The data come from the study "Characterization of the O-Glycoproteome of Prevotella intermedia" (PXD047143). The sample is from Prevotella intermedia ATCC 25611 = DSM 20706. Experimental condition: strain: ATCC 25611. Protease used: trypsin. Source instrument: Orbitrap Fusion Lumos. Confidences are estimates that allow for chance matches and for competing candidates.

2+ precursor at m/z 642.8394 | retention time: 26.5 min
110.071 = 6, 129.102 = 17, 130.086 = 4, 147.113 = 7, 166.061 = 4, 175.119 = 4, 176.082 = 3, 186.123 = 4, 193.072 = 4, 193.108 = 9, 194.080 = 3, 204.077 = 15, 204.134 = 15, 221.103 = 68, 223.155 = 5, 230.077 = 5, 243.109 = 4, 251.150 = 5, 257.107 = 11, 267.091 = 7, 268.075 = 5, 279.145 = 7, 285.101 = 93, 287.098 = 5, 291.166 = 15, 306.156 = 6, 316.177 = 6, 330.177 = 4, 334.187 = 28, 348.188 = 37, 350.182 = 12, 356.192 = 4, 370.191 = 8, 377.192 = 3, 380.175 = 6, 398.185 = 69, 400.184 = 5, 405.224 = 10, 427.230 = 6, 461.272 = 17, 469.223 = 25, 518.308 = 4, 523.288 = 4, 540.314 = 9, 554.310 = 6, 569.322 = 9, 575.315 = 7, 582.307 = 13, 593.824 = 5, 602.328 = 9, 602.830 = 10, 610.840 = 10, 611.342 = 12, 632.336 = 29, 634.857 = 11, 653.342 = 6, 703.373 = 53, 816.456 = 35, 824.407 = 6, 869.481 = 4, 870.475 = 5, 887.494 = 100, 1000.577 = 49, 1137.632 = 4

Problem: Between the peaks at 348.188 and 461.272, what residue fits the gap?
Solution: They sit 113.084 apart, and that matches leucine or isoleucine (L/I) (residue mass 113.084).

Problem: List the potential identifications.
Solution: M(+15.99)HIAIAGNIGSGK (0.99)

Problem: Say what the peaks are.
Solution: 110.071 [imm H], 129.102 [y1-H2O+], 130.086 [y1-NH3+], 147.113 [y1+], 186.123 [y2-H2O+], 204.134 [y2+], 221.103 [b2-CH4SO+], 223.155 [int. HI-CO], 243.109 [int. AGN], 251.150 [int. HI], 257.107 [a2+], 267.091 [b2-H2O+], 285.101 [b2+], 291.166 [y3+], 330.177 [y4-H2O+], 334.187 [b3-CH4SO+], 348.188 [y4+], 356.192 [int. IAGN], 370.191 [a3+], 380.175 [b3-H2O+], 398.185 [b3+], 405.224 [b4-CH4SO+], 461.272 [y5+], 469.223 [b4+], 518.308 [b5-CH4SO+], 554.310 [a5+], 569.322 [y12++], 575.315 [y6+], 582.307 [b5+], 610.840 [precursor-CH4SO++], 611.342 [precursor-CH4SO++ iso1], 632.336 [y7+], 653.342 [b6+], 703.373 [y8+], 816.456 [y9+], 824.407 [b8+], 869.481 [y10-H2O+], 870.475 [y10-NH3+], 887.494 [y10+], 1000.577 [y11+], 1137.632 [y12+]

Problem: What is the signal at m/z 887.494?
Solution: The peak at m/z 887.494 is y10+: the last 10 residues (AIAGNIGSGK), charge 1+.

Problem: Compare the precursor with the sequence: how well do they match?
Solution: Calculated m/z 642.8401 implies an error of -1.1 ppm.

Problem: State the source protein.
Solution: Deoxynucleoside kinase (CTM46_10865, A0A2D3LNC2), residues 1 to 13 (other genes whose proteins hold it: 2).